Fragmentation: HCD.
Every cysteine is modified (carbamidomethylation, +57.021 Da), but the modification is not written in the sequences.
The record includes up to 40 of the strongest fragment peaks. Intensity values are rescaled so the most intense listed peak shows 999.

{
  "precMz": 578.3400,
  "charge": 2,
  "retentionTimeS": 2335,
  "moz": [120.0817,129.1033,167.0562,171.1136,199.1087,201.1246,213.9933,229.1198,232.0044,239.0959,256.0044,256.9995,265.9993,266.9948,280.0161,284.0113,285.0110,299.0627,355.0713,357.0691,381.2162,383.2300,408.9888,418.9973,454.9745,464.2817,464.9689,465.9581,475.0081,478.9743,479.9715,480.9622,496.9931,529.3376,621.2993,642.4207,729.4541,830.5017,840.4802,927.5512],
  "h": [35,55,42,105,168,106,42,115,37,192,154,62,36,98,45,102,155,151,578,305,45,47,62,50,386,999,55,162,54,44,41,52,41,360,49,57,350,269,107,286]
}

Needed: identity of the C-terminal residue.
It is lysine (K).

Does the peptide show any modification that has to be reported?
None to report.

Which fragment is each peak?
  529.3376 y5
  642.4207 y6 +I
  729.4541 y7 +S
  830.5017 y8 +T
  927.5512 y9 +P
  464.2817 y9^2+
  229.1198 b2 +ID
  129.1033 y1-H2O
  201.1246 a2
  171.1136 internal-PT-CO
  199.1087 internal-PT
  383.2300 internal-IPTA

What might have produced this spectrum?
IDPTSIPTAIK - fairly high, 90%